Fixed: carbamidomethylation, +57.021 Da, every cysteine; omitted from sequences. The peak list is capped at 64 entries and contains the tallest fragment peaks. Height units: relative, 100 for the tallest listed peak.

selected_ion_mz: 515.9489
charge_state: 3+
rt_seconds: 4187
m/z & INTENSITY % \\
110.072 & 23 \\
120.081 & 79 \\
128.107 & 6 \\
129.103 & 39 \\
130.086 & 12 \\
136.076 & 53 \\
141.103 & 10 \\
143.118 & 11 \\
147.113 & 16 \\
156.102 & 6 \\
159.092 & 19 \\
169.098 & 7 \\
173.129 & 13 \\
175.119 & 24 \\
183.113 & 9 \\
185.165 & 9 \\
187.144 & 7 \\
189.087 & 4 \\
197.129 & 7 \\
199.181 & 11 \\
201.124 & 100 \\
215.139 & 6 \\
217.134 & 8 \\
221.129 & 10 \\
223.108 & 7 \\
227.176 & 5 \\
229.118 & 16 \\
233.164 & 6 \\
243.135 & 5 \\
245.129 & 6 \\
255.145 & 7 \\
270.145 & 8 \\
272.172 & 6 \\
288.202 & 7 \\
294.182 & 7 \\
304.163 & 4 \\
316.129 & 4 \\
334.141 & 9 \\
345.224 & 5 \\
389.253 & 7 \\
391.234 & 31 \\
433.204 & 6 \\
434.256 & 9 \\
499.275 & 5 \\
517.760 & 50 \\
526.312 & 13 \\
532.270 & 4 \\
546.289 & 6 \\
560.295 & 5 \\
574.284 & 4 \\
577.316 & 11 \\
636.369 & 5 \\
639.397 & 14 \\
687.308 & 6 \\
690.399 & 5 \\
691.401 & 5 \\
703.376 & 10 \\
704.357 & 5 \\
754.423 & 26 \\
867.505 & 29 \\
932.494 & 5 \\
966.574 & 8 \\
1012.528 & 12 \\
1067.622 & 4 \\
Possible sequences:
1. DIYSTVIDIHTLR, probability 99%
Theoretical neutral mass: 1544.8199 Da; Mass error: +3.2 ppm; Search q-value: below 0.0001; Precursor neutral mass: 1544.825 Da; Order taken from the database: D1-I2, Y3-S4
Assigned peaks: 110.072 (imm(H)) | 136.076 (imm(Y)) | 175.119 (y1) | 201.124 (a2) | 229.118 (b2) | 255.145 (y4-NH3²⁺) | 288.202 (y2) | 389.253 (y3) | 434.256 (y7²⁺) | 526.312 (y4) | 639.397 (y5) | 754.423 (y6) | 867.505 (y7) | 966.574 (y8) | 1067.622 (y9)

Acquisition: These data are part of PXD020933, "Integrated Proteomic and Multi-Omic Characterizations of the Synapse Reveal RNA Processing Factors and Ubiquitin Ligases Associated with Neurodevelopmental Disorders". Organisms in this study: Homo sapiens and Mus musculus. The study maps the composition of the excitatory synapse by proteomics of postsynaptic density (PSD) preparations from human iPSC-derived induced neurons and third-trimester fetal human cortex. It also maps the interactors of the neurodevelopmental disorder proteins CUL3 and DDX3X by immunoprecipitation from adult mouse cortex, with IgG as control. Sample details: strain: hiPSC-derived induced neurons; material: induced neurons; time: 3 weeks; extract: postsynaptic density fraction. Digestion: trypsin. Which instrument and fragmentation? Q Exactive and HCD.